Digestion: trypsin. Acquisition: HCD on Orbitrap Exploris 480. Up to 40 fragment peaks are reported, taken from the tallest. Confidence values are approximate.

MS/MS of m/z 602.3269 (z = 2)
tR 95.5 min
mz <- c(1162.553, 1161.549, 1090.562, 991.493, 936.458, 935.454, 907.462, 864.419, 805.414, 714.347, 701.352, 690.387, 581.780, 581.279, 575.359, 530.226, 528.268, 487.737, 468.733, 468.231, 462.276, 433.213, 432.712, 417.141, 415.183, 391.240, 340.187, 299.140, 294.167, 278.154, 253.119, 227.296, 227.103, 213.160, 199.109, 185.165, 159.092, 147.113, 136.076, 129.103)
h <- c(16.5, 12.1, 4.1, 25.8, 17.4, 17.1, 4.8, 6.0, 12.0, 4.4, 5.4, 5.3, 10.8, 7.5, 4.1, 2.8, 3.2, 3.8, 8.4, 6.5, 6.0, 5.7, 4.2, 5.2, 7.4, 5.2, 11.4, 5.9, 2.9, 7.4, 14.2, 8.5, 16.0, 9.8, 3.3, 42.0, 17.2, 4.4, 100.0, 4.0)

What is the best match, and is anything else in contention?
{"IVWDDIAIMK": 0.99}

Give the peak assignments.
mz,ion
129.103,y1-H2O
147.113,y1
159.092,Imm-W
185.165,a2
213.160,b2
278.154,y2
391.240,y3
415.183,int(DDIA)
417.141,int(WDD)
462.276,y4
487.737,y8-NH3++
530.226,int(WDDI)
575.359,y5
690.387,y6
805.414,y7
991.493,y8
1090.562,y9